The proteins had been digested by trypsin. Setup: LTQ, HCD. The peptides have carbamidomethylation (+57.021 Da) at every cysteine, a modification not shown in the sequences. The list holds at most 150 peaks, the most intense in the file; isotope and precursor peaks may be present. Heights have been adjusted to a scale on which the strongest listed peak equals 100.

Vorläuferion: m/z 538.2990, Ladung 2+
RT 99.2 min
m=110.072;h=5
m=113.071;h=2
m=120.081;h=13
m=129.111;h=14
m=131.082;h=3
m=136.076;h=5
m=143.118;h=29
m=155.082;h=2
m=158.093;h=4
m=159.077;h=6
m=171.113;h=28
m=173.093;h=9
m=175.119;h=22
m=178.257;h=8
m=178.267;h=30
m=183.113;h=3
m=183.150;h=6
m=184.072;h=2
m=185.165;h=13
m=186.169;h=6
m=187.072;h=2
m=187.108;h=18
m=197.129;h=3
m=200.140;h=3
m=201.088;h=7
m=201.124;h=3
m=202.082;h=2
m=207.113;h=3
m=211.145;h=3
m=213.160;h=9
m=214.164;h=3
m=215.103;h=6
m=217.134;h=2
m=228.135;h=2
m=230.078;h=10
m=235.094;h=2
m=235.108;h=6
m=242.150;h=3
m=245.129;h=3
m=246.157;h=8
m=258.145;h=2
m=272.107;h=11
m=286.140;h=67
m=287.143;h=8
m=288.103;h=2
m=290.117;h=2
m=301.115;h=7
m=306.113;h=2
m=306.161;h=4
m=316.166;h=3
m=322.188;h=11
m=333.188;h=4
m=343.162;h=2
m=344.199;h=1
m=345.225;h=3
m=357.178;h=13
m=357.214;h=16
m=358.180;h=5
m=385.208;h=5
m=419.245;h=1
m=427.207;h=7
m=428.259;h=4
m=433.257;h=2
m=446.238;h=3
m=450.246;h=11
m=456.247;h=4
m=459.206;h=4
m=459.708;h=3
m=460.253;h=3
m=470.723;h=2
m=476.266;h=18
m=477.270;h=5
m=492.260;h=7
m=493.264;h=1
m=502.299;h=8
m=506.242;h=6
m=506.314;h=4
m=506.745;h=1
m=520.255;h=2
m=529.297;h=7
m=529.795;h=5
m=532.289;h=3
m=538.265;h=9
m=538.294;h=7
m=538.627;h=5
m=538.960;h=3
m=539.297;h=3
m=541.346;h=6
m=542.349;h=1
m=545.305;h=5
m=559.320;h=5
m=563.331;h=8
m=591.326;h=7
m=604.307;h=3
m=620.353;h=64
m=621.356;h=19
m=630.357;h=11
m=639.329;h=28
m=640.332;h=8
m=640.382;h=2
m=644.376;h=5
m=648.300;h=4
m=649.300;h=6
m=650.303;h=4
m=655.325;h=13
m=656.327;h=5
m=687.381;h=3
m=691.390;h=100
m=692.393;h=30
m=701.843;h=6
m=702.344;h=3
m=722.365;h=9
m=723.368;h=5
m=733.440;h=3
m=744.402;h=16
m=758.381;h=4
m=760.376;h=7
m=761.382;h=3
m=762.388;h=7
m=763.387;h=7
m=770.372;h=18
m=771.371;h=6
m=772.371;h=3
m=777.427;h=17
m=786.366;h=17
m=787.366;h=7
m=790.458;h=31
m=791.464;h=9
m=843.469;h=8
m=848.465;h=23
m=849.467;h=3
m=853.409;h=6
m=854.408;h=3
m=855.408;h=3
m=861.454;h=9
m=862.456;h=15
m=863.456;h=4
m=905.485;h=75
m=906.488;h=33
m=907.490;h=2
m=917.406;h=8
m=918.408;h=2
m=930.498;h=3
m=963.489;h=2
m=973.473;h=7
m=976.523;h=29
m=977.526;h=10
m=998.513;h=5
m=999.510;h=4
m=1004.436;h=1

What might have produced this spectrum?
#1 VADVAGIQFR [firm, 99%]

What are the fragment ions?
175.119 is y1; 322.188 is y2; 450.246 is y3; 563.331 is y4; 620.353 is y5; 691.390 is y6; 790.458 is y7; 905.485 is y8; 976.523 is y9; 171.113 is b2; 286.140 is b3; 385.208 is b4; 456.247 is b5; 158.093 is y1-NH3; 143.118 is a2; 258.145 is a3; 357.214 is a4; 529.297 is prec-H2O(2+); 159.077 is int(AD-CO); 187.072 is int(AD); 187.108 is int(DV-CO); 215.103 is int(DV); 228.135 is int(VAG); 242.150 is int(IQ); 343.162 is int(DVAG); 357.178 is int(ADVA); 446.238 is int(GIQF); 120.081 is immonium F; 287.143 is b3 M+1; 358.180 is int(ADVA) M+1; 529.795 is prec-H2O(2+) M+1; 621.356 is y5 M+1; 692.393 is y6 M+1; 791.464 is y7 M+1; 906.488 is y8 M+1; 907.490 is y8 M+2; 977.526 is y9 M+1
Looks chimeric with: NDAFQDLVR, 2+, precursor 539.27. Ions: 230.078 is b2; 301.115 is b3; 502.299 is y4; 630.357 is y5; 777.427 is y6; 848.465 is y7; 963.489 is y8